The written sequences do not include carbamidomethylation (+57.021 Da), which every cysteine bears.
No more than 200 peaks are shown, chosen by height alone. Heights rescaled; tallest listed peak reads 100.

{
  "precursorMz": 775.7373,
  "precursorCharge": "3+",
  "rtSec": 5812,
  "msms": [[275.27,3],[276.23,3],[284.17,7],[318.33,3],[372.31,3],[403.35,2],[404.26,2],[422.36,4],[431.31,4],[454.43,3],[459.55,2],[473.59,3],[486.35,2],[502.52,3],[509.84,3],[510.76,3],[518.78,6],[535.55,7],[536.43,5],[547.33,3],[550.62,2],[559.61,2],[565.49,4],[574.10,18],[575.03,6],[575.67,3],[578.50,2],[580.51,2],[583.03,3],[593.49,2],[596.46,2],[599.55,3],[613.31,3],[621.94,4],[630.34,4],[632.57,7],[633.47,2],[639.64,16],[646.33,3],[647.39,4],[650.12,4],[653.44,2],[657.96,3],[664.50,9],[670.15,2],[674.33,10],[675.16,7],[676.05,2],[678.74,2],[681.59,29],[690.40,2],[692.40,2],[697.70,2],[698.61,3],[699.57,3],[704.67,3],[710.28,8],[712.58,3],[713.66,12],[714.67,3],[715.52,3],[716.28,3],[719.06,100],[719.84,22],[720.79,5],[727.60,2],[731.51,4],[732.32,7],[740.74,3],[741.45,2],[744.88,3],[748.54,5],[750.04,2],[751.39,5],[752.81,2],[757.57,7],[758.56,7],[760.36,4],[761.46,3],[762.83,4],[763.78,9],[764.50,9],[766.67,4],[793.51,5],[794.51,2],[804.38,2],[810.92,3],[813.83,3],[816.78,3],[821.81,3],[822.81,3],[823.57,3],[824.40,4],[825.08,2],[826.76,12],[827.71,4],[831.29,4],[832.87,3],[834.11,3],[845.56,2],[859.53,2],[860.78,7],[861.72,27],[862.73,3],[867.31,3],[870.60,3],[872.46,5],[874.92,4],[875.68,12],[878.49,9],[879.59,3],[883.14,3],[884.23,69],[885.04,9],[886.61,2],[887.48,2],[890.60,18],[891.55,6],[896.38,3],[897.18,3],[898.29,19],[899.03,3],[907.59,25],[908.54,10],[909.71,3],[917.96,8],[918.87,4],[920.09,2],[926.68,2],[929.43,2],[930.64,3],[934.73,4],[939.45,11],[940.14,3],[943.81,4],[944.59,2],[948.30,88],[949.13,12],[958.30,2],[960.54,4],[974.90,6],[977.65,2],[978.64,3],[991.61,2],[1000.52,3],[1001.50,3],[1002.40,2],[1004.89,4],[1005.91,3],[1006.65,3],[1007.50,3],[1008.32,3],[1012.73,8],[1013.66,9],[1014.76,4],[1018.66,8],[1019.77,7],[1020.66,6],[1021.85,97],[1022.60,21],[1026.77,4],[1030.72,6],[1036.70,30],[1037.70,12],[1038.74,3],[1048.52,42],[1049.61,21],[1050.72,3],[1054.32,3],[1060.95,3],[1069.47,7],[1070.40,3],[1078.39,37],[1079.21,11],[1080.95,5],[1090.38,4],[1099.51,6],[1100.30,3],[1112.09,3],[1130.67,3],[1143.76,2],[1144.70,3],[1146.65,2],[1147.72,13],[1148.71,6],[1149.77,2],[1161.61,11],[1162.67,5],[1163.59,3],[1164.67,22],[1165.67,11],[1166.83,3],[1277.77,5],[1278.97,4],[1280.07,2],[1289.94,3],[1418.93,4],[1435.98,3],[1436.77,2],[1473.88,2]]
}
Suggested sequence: GIIFKDTDSALQENEELFKK - high, 99%
Mods: none
Precursor mass error: +0.0 ppm
Explained intensity: 44%
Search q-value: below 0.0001
From protein: Iron-sulfur cluster assembly SufBD family protein SAV0846 (SAV0846, Q99VF9)
Species: Staphylococcus aureus
Observed mass: 2324.190 Da
Order not fixed by the main ion series: G1-I2, T7-D8, E16-L17
Fragment assignments: y2 (275.27) | y3 (422.36) | b4 (431.31) | b5 (559.61) | y10 2+ (639.64) | y5 (664.50) | b6 (674.33) | y17 3+ (681.59) | b13 2+ (710.28) | y6 (793.51) | y6 isotope (794.51) | y14 2+ (826.76) | y15 2+ (884.23) | b8 (890.60) | b8 isotope (891.55) | y7 (907.59) | y7 isotope (908.54) | y16 2+ (948.30) | b9 (977.65) | y17-H2O 2+ (1012.73) | y8-H2O (1018.66) | y17 2+ (1021.85) | y8 (1036.70) | y8 isotope (1037.70) | b10 (1048.52) | b10 isotope (1049.61) | y18 2+ (1078.39) | y9-NH3 (1147.72) | y9-NH3 isotope (1148.71) | b11 (1161.61) | b11 isotope (1162.67) | y9 (1164.67) | y9 isotope (1165.67) | y10 (1277.77)

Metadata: Sample: Staphylococcus aureus subsp. aureus str. Newman. The protein sample was treated with trypsin for digestion. The spectra were recorded with CID fragmentation. The fragment scans are low resolution (about ±0.5 m/z).